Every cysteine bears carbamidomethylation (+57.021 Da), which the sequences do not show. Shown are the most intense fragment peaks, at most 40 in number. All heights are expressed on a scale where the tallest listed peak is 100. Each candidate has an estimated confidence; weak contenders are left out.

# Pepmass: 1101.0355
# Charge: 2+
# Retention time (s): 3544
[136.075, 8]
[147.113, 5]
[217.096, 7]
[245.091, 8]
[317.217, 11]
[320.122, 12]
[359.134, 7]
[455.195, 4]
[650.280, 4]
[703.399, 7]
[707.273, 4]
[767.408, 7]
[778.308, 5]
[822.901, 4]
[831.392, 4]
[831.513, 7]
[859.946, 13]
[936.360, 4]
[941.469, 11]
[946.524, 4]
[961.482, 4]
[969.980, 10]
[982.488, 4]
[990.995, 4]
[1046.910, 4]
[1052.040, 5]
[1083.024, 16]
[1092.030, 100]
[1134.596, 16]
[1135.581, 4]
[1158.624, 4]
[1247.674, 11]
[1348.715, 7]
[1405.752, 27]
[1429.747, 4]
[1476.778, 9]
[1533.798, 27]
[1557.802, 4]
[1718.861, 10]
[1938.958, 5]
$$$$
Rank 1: [Acetyl]-GYGYGQGAGTLSTDKGESLGIK [99%]
Error: -3.8 ppm; Matched intensity: 78%; Bond coverage: 13 of 21; Protein match: Cysteine and glycine-rich protein 1 (CSRP1, P21291); Residues: 70-91; Organism: Homo sapiens; Order taken from the database: G1-Y2, G5-Q6, S12-T13, D14-K15, G16-L19, G20-I21
Peaks accounted for: 136.075 immonium Y, 147.113 y1, 245.091 b2-18, 317.217 y3, 320.122 b3, 703.399 y7, 707.273 b7-18, 767.408 y16^2, 778.308 b8-18, 859.946 y18^2, 941.469 y19^2, 946.524 y9, 961.482 y20-17^2, 969.980 y20^2, 1092.030 parent-18^2, 1134.596 y11, 1247.674 y12, 1348.715 y13, 1405.752 y14, 1476.778 y15, 1533.798 y16, 1718.861 y18, 1938.958 y20

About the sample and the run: Sample source (organism): Homo sapiens. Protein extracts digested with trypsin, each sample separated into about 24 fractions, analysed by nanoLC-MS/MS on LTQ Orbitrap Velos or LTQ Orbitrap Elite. Proteins were digested with trypsin. Fragmentation: HCD.